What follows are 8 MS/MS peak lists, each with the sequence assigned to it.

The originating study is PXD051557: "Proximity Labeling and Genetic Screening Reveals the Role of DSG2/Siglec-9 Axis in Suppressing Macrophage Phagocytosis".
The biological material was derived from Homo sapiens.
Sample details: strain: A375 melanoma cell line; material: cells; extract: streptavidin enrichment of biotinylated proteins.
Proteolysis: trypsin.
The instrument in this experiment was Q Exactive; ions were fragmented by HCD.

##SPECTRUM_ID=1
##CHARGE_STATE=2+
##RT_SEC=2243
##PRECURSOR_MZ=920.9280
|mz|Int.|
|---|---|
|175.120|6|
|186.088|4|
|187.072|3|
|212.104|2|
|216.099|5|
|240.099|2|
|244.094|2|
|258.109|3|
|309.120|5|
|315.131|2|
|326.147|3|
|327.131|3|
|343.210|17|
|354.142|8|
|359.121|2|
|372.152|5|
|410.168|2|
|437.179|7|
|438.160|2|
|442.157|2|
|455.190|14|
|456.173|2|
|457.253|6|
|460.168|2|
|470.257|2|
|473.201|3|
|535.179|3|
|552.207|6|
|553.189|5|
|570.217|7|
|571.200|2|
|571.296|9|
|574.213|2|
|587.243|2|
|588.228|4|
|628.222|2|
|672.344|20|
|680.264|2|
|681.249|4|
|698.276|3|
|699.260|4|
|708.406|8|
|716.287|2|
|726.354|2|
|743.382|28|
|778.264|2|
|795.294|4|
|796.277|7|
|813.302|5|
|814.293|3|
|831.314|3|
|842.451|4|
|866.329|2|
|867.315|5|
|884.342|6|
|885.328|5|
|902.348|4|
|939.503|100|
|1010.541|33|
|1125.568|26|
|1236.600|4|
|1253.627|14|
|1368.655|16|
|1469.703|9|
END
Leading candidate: EGANTDQDAPVATNNPAR (prob. 0.99)
Modified residues: none
Precursor mass error: +3.6 ppm
Cleavages seen: 15 of 17
Protein: Sialic acid-binding Ig-like lectin 9 (SIGLEC9, Q9Y336)
Measured neutral mass: 1839.841 Da
Peak labels:
m/z 175.120: y1
m/z 186.088: internal AN
m/z 187.072: b2
m/z 212.104: internal NP
m/z 216.099: internal NT
m/z 240.099: b3-H2O
m/z 244.094: internal DQ
m/z 258.109: b3
m/z 315.131: internal QDA
m/z 326.147: internal NNP
m/z 343.210: y3
m/z 354.142: b4-H2O
m/z 359.121: internal DQD
m/z 372.152: b4
m/z 455.190: b5-H2O
m/z 456.173: b5-NH3
m/z 457.253: y4
m/z 460.168: internal TDQD
m/z 470.257: y9++
m/z 473.201: b5
m/z 570.217: b6-H2O
m/z 571.200: b6-NH3
m/z 571.296: y5
m/z 588.228: b6
m/z 672.344: y6
m/z 698.276: b7-H2O
m/z 699.260: b7-NH3
m/z 716.287: b7
m/z 726.354: y7-NH3
m/z 743.382: y7
m/z 813.302: b8-H2O
m/z 814.293: b8-NH3
m/z 831.314: b8
m/z 842.451: y8
m/z 884.342: b9-H2O
m/z 885.328: b9-NH3
m/z 902.348: b9
m/z 939.503: y9
m/z 1010.541: y10
m/z 1125.568: y11
m/z 1236.600: y12-NH3
m/z 1253.627: y12
m/z 1368.655: y13
m/z 1469.703: y14

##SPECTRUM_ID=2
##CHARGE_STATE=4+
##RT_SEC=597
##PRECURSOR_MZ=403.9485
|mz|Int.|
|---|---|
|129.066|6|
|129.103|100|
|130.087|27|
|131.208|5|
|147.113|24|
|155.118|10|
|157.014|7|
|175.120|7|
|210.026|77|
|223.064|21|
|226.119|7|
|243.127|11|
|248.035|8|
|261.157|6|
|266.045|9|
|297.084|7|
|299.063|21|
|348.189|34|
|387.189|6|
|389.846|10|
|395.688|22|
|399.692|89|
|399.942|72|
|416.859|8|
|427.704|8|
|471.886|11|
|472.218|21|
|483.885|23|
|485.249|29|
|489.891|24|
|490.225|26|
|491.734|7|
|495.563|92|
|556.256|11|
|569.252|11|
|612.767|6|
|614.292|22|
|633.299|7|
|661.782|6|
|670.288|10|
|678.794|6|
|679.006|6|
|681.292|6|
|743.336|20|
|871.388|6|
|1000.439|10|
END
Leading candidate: KAQREEEQEHSNK (prob. 0.99)
Modified residues: none
Precursor mass error: +3.0 ppm
Cleavages seen: 9 of 12
Protein: Nucleolar GTP-binding protein 2 (GNL2, Q13823)
Measured neutral mass: 1611.765 Da
Peak labels:
m/z 129.103: y1-H2O
m/z 130.087: y1-NH3
m/z 147.113: y1
m/z 243.127: y4++
m/z 261.157: y2
m/z 348.189: y3
m/z 399.692: p-NH3++++
m/z 399.942: p-NH3++++ isotope
m/z 427.704: b7-NH3++
m/z 471.886: y11+++
m/z 485.249: y4
m/z 491.734: b8-NH3++
m/z 495.563: y12+++
m/z 556.256: b9-NH3++
m/z 614.292: y5
m/z 633.299: b10++
m/z 871.388: y7
m/z 1000.439: y8

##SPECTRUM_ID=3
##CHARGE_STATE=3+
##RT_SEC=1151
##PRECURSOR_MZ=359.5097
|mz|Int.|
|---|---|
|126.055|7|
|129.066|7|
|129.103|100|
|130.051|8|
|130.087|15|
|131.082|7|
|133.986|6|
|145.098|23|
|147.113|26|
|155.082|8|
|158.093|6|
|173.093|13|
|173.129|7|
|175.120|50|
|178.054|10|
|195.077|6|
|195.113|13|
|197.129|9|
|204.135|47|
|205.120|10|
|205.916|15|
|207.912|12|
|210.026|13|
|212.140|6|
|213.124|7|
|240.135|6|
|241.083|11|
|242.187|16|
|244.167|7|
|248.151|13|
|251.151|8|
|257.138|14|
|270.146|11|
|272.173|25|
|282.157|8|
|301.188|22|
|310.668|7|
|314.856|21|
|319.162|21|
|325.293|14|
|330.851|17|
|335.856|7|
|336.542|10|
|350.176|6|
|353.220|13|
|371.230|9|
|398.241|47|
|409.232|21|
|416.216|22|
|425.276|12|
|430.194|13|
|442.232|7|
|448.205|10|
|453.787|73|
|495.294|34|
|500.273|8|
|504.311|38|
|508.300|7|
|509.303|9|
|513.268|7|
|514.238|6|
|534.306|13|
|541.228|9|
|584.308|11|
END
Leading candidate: KLEEEEDGK (prob. 0.99)
Modified residues: none
Precursor mass error: +3.7 ppm
Cleavages seen: 7 of 8
Protein: DNA topoisomerase 1 (TOP1, P11387)
Measured neutral mass: 1075.507 Da
Peak labels:
m/z 129.103: y1-H2O
m/z 130.087: y1-NH3
m/z 147.113: y1
m/z 204.135: y2
m/z 242.187: b2
m/z 319.162: y3
m/z 353.220: b3-H2O
m/z 371.230: b3
m/z 430.194: y4-H2O
m/z 448.205: y4
m/z 500.273: b4

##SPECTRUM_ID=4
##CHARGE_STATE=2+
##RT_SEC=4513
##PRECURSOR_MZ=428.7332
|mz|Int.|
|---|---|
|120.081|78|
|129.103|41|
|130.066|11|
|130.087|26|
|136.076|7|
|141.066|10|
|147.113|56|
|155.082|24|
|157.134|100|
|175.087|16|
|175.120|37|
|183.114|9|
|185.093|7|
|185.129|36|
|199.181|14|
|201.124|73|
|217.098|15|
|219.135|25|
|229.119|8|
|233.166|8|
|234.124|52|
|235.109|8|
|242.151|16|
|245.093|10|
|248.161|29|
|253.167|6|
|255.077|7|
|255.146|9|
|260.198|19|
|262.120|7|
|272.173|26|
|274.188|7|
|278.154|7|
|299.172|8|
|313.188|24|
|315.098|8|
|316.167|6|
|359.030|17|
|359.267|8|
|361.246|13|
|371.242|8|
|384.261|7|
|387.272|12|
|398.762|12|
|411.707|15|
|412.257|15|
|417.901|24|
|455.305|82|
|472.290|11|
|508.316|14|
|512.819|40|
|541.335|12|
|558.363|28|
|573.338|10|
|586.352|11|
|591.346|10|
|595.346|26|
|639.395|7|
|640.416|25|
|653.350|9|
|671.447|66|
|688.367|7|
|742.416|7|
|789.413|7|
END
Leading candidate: NFSFLTK (prob. 0.99)
Modified residues: none
Precursor mass error: +3.3 ppm
Cleavages seen: 6 of 6
Protein: Chromodomain-helicase-DNA-binding protein 6 (CHD6, Q8TD26)
Measured neutral mass: 855.452 Da
Peak labels:
m/z 120.081: imm(F)
m/z 129.103: y1-H2O
m/z 130.087: y1-NH3
m/z 147.113: y1
m/z 234.124: a2
m/z 245.093: b2-NH3
m/z 248.161: y2
m/z 262.120: b2
m/z 361.246: y3
m/z 508.316: y4
m/z 595.346: y5
m/z 742.416: y6

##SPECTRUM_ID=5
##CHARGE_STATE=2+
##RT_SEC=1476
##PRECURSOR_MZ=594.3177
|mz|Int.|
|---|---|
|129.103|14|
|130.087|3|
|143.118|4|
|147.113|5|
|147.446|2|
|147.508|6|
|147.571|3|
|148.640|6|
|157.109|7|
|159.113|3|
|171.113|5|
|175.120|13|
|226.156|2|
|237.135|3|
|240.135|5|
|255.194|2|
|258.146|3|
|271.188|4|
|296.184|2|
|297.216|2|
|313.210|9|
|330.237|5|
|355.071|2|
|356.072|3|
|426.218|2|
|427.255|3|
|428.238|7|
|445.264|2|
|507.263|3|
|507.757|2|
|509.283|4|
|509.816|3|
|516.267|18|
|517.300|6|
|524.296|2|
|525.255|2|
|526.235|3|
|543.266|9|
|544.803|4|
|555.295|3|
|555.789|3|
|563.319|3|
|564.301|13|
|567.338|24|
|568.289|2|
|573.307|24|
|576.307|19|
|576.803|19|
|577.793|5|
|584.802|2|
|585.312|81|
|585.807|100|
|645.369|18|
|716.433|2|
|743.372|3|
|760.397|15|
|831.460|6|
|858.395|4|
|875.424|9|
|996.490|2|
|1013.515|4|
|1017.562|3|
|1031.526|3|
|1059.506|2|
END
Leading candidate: RRDDGLSAAAR (prob. 0.99)
Modified residues: none
Precursor mass error: +3.5 ppm
Cleavages seen: 5 of 10
Protein: Small EDRK-rich factor 2 (SERF2, P84101)
Measured neutral mass: 1186.621 Da
Peak labels:
m/z 143.118: internal GL-CO
m/z 157.109: y1-H2O
m/z 171.113: internal GL
m/z 175.120: y1
m/z 240.135: internal GLS-H2O
m/z 258.146: internal GLS
m/z 296.184: b2-NH3
m/z 313.210: b2
m/z 428.238: b3
m/z 507.263: b10++
m/z 507.757: y10-NH3++
m/z 516.267: y10++
m/z 525.255: b4-H2O
m/z 526.235: b4-NH3
m/z 543.266: b4
m/z 585.312: p-H2O++
m/z 585.807: p-NH3++
m/z 645.369: y7
m/z 743.372: y8-NH3
m/z 760.397: y8
m/z 858.395: y9-NH3
m/z 875.424: y9
m/z 996.490: b10-NH3
m/z 1013.515: b10
m/z 1031.526: y10

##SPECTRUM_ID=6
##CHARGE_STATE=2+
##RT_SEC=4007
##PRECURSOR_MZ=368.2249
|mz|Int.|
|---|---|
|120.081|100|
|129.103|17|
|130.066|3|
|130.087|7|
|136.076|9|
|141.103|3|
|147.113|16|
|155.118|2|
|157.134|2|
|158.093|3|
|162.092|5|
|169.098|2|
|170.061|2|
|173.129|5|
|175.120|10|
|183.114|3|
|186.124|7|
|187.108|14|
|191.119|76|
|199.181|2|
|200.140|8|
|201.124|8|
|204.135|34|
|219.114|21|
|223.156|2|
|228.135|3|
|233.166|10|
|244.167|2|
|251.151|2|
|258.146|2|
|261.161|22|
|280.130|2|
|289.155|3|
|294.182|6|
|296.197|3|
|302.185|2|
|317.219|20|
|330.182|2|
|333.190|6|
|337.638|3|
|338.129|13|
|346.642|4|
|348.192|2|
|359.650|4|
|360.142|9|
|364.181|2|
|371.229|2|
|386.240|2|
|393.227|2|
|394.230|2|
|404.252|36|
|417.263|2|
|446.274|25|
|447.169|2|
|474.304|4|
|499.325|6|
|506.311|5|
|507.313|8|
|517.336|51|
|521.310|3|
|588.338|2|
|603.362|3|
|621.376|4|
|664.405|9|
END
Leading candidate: AFLSLGK (prob. 0.99)
Modified residues: none
Precursor mass error: +3.5 ppm
Cleavages seen: 6 of 6
Protein: Teneurin-3 (TENM3, Q9P273)
Measured neutral mass: 734.435 Da
Peak labels:
m/z 120.081: imm(F)
m/z 129.103: y1-H2O
m/z 130.087: y1-NH3
m/z 147.113: y1
m/z 173.129: internal LS-CO
m/z 183.114: internal LS-H2O
m/z 186.124: y2-H2O
m/z 187.108: y2-NH3
m/z 191.119: a2
m/z 201.124: internal LS
m/z 204.135: y2
m/z 219.114: b2
m/z 233.166: internal FL-CO
m/z 258.146: internal SLG
m/z 261.161: internal FL
m/z 317.219: y3
m/z 330.182: internal FLS-H2O
m/z 348.192: internal FLS
m/z 371.229: internal LSLG
m/z 386.240: y4-H2O
m/z 404.252: y4
m/z 499.325: y5-H2O
m/z 517.336: y5
m/z 664.405: y6

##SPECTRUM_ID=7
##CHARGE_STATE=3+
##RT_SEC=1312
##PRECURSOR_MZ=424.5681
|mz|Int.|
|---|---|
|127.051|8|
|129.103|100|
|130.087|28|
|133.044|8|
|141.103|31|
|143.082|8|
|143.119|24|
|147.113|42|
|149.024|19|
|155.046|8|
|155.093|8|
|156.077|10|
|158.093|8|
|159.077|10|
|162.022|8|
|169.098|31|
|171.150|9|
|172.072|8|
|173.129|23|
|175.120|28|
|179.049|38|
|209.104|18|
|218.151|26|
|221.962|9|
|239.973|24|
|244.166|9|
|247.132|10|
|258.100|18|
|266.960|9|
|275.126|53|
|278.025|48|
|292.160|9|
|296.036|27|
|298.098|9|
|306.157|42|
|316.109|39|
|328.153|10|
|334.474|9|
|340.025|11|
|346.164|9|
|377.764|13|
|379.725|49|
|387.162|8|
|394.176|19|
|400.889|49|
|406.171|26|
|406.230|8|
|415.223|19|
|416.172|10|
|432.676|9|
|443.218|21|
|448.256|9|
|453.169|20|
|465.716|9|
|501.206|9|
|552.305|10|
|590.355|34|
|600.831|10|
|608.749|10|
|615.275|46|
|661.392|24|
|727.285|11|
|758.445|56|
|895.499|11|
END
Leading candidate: APAHHPAAISTAK (prob. 0.99)
Modified residues: none
Precursor mass error: +3.3 ppm
Cleavages seen: 9 of 12
Protein: RRP12-like protein (RRP12, Q5JTH9)
Measured neutral mass: 1270.682 Da
Peak labels:
m/z 129.103: y1-H2O
m/z 130.087: y1-NH3
m/z 141.103: a2
m/z 147.113: y1
m/z 169.098: b2
m/z 218.151: y2
m/z 306.157: b6++
m/z 346.164: internal AHH
m/z 379.725: y8++
m/z 400.889: y12+++
m/z 406.230: y4
m/z 443.218: internal PAHH
m/z 448.256: y9++
m/z 552.305: y11++
m/z 590.355: y6
m/z 600.831: y12++
m/z 661.392: y7
m/z 758.445: y8
m/z 895.499: y9

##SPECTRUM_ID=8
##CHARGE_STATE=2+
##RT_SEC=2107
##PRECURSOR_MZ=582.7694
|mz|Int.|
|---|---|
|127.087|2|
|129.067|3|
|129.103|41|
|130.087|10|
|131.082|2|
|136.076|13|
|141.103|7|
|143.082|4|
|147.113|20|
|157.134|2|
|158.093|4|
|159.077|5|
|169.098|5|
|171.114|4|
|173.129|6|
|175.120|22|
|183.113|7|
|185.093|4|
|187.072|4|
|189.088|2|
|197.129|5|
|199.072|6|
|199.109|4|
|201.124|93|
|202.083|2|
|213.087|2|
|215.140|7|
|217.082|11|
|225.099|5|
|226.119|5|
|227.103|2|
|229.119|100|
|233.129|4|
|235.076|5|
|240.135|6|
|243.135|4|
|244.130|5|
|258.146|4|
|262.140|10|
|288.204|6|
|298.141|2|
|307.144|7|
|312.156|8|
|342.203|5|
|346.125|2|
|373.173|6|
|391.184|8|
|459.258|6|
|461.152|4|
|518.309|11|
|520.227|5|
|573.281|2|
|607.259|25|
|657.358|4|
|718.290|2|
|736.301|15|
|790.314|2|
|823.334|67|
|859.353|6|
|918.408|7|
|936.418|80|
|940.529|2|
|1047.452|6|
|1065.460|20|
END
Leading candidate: VELSESEEDK (prob. 0.99)
Modified residues: none
Precursor mass error: +4.2 ppm
Cleavages seen: 9 of 9
Protein: Serine/arginine repetitive matrix protein 1 (SRRM1, Q8IYB3)
Measured neutral mass: 1163.524 Da
Peak labels:
m/z 129.103: y1-H2O
m/z 130.087: y1-NH3
m/z 147.113: y1
m/z 189.088: internal SE-CO
m/z 199.072: internal SE-H2O
m/z 201.124: a2
m/z 215.140: internal EL-CO
m/z 217.082: internal SE
m/z 229.119: b2
m/z 243.135: internal EL
m/z 244.130: y2-H2O
m/z 262.140: y2
m/z 342.203: b3
m/z 346.125: internal ESE
m/z 373.173: y3-H2O
m/z 391.184: y3
m/z 461.152: internal SEED
m/z 520.227: y4
m/z 607.259: y5
m/z 718.290: y6-H2O
m/z 736.301: y6
m/z 823.334: y7
m/z 918.408: y8-H2O
m/z 936.418: y8
m/z 1047.452: y9-H2O
m/z 1065.460: y9